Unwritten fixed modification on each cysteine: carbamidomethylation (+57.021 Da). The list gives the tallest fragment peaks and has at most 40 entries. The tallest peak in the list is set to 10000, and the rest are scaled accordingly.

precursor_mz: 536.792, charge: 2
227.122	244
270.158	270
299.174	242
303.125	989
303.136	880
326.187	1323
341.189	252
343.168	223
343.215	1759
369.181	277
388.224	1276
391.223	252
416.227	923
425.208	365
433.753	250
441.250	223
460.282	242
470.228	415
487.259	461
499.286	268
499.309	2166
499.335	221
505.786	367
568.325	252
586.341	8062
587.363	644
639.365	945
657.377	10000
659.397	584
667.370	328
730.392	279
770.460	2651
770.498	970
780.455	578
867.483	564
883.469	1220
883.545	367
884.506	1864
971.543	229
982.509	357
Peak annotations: 343.215 -> y3, 499.309 -> y5, 586.341 -> y6, 657.377 -> y7, 770.460 -> y8, 884.506 -> y9, 971.543 -> y10, 303.136 -> b3, 416.227 -> b4, 487.259 -> b5, 730.392 -> b8, 326.187 -> y3-NH3, 568.325 -> y6-H2O, 639.365 -> y7-H2O, 867.483 -> y9-NH3, 433.753 -> y9-H2O 2+, 470.228 -> b5-NH3, 388.224 -> a4, 299.174 -> internal-NLA, 341.189 -> internal-SGVP
Sequence: TSNLASGVPAR (0.99)
Elemental formula: C44H77N15O16 | Calculated mass: 1071.5673 Da | Explained intensity: 79% | Cleavages seen: 7 of 10 | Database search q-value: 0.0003

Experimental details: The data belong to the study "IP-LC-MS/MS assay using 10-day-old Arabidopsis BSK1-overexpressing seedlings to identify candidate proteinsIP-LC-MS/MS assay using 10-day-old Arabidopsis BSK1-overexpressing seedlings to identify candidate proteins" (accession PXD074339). The origin of the sample is Arabidopsis thaliana. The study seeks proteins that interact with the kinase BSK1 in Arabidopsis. The proteins were cleaved with trypsin. Spectra were recorded on timsTOF Pro using CID fragmentation.